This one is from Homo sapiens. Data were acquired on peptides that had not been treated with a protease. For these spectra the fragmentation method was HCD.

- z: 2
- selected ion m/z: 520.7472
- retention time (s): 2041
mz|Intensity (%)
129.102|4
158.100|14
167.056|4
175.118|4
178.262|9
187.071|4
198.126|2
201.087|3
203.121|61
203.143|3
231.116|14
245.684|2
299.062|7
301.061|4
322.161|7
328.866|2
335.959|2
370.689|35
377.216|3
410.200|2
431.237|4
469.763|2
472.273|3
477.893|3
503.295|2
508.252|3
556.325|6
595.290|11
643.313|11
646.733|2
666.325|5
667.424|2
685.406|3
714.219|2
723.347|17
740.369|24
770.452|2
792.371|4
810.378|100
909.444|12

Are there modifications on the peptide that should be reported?
No, there is none to report.

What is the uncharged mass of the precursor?
That works out to 1039.480 Da: (m/z − 1.00728) × 2.

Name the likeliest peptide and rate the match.
MVSGASMTTR
Certainty: 0.99
Lower-ranked matches: none found

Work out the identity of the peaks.
y1 (175.118), a2 (203.121), b2 (231.116), y3 (377.216), y4 (508.252), y5 (595.290), y6 (666.325), y7 (723.347), y8-H2O (792.371), y8 (810.378), y9 (909.444)

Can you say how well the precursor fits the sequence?
The calculated m/z is 520.7468, so the error is +0.8 ppm.

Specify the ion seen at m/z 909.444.
The ion observed at m/z 909.444 is y9. It represents the last 9 residues (VSGASMTTR), charge 1+.